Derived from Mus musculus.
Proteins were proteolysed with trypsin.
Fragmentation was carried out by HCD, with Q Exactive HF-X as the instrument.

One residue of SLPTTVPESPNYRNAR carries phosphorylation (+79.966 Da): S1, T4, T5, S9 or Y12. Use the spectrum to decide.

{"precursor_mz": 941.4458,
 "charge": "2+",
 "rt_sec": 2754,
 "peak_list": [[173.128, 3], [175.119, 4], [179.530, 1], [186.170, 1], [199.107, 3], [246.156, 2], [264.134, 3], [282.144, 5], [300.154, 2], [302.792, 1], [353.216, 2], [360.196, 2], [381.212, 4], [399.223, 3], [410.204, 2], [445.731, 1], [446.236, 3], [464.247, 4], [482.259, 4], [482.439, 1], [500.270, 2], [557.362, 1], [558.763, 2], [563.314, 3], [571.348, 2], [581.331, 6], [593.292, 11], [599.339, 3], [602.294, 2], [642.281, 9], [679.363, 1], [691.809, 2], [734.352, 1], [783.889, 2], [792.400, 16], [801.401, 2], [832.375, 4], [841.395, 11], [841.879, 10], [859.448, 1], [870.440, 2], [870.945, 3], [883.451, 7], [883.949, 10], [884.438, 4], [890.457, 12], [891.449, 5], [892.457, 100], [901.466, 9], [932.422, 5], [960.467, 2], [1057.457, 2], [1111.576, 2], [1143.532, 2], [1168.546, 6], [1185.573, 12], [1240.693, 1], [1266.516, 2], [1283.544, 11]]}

Answer: S9 (SLPTTVPES[+79.9663]PNYRNAR). When tested against y5 at 679.363 and y7 at 890.457, the placement at S9 holds and the placement at Y12 does not. When tested against b6 at 599.339, y10++ at 642.281 and y10 at 1283.544, the placement at S9 holds and the placement at T5 does not. Fits S9, not T4: b4 at 399.223, y10++ at 642.281 and y10 at 1283.544.

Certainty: firm, 98%
Assigned peaks:
173.128	a2
175.119	y1
199.107	int(PT)
246.156	y2
282.144	int(PTT-H2O)
300.154	int(PTT)
360.196	y3
381.212	b4-H2O
399.223	b4
482.259	b5-H2O
500.270	b5
571.348	a6
581.331	b6-H2O
593.292	y10-H3PO4++
599.339	b6
642.281	y10++
679.363	y5
691.809	y11++
792.400	y14-H3PO4++
832.375	y14-H2O++
841.395	y14++
890.457	y7
892.457	precursor-H3PO4++
1057.457	y8
1185.573	y10-H3PO4
1266.516	y10-NH3
1283.544	y10